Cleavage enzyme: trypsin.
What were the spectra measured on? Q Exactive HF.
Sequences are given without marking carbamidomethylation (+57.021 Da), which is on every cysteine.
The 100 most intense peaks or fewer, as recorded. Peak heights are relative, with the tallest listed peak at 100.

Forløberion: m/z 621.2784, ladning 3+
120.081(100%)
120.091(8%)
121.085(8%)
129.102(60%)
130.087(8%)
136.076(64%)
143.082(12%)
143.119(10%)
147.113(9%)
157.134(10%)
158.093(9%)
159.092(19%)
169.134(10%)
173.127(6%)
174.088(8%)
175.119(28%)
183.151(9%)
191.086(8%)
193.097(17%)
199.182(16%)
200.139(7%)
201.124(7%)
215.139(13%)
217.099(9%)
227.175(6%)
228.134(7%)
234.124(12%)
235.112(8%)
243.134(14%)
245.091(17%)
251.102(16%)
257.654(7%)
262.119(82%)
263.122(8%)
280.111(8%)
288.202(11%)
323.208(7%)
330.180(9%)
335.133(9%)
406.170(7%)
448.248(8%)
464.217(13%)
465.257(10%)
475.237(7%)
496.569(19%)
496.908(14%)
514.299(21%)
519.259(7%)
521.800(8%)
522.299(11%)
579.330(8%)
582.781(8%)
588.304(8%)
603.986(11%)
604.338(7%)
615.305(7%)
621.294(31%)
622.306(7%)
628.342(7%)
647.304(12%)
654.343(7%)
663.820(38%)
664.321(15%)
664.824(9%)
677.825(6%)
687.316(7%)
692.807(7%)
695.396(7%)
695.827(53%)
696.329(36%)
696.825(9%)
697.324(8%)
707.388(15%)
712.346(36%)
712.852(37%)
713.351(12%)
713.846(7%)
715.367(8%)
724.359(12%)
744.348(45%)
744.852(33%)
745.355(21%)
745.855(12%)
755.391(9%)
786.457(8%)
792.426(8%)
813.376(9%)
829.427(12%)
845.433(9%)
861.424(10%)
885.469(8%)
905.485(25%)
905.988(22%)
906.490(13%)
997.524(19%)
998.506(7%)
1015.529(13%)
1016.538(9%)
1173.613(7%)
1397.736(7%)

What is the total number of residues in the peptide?
It contains 15 residues.

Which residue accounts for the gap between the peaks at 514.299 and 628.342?
The spacing comes out at 114.043. That corresponds to asparagine (N), residue mass 114.043.

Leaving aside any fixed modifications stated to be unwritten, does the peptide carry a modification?
Modifications to report: none.

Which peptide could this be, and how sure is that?
* GYNAWDYYNSNPELR	0.99

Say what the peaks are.
ion	m/z
Imm-Y	136.076
y1-NH3	158.093
Imm-W	159.092
y1	175.119
a2	193.097
y4++	257.654
y2	288.202
b3	335.133
b4	406.170
y4	514.299
y5	628.342
y6	715.367
y7	829.427

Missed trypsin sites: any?
Missed sites: 0.

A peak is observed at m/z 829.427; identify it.
The ion y7 gives the peak at m/z 829.427; it corresponds to the last 7 residues (NSNPELR), charge 1+.

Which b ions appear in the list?
b3 and b4.